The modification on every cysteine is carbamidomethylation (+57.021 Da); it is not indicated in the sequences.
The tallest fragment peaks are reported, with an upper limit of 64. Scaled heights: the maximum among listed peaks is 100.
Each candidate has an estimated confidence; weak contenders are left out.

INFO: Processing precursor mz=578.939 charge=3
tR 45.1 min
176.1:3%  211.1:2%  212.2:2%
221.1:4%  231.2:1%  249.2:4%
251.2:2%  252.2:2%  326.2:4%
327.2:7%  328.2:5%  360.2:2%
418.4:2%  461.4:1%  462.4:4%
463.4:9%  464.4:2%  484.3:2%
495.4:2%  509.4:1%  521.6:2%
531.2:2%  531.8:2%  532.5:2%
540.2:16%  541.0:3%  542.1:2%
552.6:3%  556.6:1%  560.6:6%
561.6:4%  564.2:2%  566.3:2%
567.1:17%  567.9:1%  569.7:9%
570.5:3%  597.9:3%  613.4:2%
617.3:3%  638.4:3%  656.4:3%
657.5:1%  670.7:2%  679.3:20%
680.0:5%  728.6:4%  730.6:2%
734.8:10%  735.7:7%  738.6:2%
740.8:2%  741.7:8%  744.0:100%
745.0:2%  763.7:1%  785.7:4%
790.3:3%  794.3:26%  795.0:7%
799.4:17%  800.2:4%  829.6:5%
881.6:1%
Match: FTEYDNK(+8.01)TDESIEK(+8.01)
Assignment confidence: 99%
Also possible: none
Modifications: a heavy SILAC label on K7 and a heavy SILAC label on K14
Monoisotopic mass: 1733.7967 Da
Matched intensity: 49%
Cleavages seen: 8 of 13
Source protein: Uncharacterized protein (NWMN_1645, A0A0H3K8U0)
Organism: Staphylococcus aureus
Precursor neutral mass: 1733.795 Da
Order taken from the database: N6-K7, D9-E10, S11-K14
Assigned peaks: 249.2 (b_2), 484.3 (y_4), 540.2 (y_9++), 597.9 (y_10++), 638.4 (b_5-H2O), 656.4 (b_5), 657.5 (b_5 13C), 679.3 (y_11++), 728.6 (y_6), 744.0 (y_12++), 794.3 (y_13++), 829.6 (y_7)

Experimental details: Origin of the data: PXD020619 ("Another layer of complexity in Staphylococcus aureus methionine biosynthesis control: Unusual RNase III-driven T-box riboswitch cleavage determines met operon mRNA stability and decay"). Sample origin: Staphylococcus aureus subsp. aureus str. Newman. Proteolytic enzyme: trypsin. These are CID spectra. Fragment masses are of low resolution, good to about 0.5 m/z.